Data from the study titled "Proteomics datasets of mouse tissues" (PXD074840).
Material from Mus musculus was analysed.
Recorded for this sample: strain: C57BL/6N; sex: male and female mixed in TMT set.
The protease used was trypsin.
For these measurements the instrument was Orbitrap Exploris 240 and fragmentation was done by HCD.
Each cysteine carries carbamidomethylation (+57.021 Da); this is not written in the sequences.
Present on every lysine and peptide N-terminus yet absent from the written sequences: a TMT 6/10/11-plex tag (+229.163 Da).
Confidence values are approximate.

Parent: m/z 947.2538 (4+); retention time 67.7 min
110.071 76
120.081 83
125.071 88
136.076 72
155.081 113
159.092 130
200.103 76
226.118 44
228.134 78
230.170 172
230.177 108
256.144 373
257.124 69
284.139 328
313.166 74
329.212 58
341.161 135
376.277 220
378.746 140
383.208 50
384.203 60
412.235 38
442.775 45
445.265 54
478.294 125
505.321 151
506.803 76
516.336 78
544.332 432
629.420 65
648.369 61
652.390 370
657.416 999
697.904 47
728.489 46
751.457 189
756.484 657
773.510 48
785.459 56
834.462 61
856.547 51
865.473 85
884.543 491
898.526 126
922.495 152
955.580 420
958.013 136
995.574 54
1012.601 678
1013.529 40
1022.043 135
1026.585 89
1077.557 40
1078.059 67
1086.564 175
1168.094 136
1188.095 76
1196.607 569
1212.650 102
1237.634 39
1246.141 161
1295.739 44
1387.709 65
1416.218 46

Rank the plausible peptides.
1) AGSVLVQAGPWVGYEQANCKGEQFVFEK	near certain, 99%

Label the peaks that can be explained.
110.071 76 ?
120.081 83 F immonium
125.071 88 ?
136.076 72 Y immonium
155.081 113 int(GP)
159.092 130 W immonium
200.103 76 int(QA)
226.118 44 int(AGP)
228.134 78 int(VQ)
230.170 172 whole tag
230.177 108 ?
256.144 373 int(PW-28)
257.124 69 int(QAG)
284.139 328 int(PW)
313.166 74 ?
329.212 58 ?
341.161 135 int(GPW)
376.277 220 y1
378.746 140 ?
383.208 50 int(PWV)
384.203 60 ?
412.235 38 ?
442.775 45 ?
445.265 54 b3
478.294 125 ?
505.321 151 y2
506.803 76 ?
516.336 78 a4
544.332 432 b4
629.420 65 a5
648.369 61 ?
652.390 370 y3
657.416 999 b5
697.904 47 ?
728.489 46 a6
751.457 189 y4
756.484 657 b6
773.510 48 ?
785.459 56 y9^2+
834.462 61 ?
856.547 51 a7
865.473 85 y10^2+
884.543 491 b7
898.526 126 y5
922.495 152 y11^2+
955.580 420 b8
958.013 136 y12^2+
995.574 54 b9-17
1012.601 678 b9
1013.529 40 y13-17^2+
1022.043 135 y13^2+
1026.585 89 y6
1077.557 40 y14-18^2+
1078.059 67 y14-17^2+
1086.564 175 y14^2+
1168.094 136 y15^2+
1188.095 76 y16-17^2+
1196.607 569 y16^2+
1212.650 102 y8
1237.634 39 y17-17^2+
1246.141 161 y17^2+
1295.739 44 b11
1387.709 65 y19^2+
1416.218 46 y20^2+

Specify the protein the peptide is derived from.
Beta-crystallin B2 (Crybb2, P62696), residues 49 to 76.

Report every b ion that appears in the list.
b3, b4, b5, b6, b7, b8, b9 and b11.